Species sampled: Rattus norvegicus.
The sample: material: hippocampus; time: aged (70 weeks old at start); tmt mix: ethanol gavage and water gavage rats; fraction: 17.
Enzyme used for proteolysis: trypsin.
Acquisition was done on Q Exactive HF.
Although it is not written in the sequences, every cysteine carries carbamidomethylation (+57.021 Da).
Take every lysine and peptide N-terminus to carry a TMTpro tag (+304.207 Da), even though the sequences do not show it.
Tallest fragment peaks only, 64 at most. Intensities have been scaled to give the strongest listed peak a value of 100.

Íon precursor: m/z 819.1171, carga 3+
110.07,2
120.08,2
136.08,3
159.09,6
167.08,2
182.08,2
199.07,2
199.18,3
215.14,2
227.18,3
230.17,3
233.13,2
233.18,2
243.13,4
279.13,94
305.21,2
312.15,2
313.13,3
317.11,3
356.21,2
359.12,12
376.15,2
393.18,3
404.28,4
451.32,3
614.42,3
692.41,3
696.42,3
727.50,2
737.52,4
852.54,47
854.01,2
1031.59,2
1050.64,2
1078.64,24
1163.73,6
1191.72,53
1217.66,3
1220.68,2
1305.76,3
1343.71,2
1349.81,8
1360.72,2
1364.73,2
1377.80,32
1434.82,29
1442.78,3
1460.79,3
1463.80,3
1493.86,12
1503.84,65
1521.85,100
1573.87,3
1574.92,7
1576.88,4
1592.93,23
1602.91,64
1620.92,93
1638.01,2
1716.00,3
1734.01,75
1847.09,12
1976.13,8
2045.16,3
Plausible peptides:
* KDPELWGSVLLESNPY, probability 0.99
Chemical formula: C101[13C]14H177N21[15N]4O33
Calculated mass: 2454.3292 Da
Intensity explained: 89%
Protein: Clathrin heavy chain 1 (Cltc, P11442)
Position in protein: 951-966
Neutral mass: 2454.329 Da
Cleavage: one end was not made by the enzyme
Fragment assignments: 136.08 immonium Y; 159.09 immonium W; 182.08 y1; 199.18 internal LL-CO; 215.14 internal EL-CO; 227.18 internal LL; 243.13 internal EL; 279.13 y2; 305.21 tag ion; 376.15 y3-NH3; 393.18 y3; 737.52 b1; 852.54 b2; 1050.64 a4; 1078.64 b4; 1163.73 a5; 1191.72 b5; 1349.81 a6; 1377.80 b6; 1434.82 b7; 1493.86 a8; 1503.84 b8-H2O; 1521.85 b8; 1592.93 a9; 1602.91 b9-H2O; 1620.92 b9; 1716.00 b10-H2O; 1734.01 b10; 1847.09 b11; 1976.13 b12; 2045.16 b13-H2O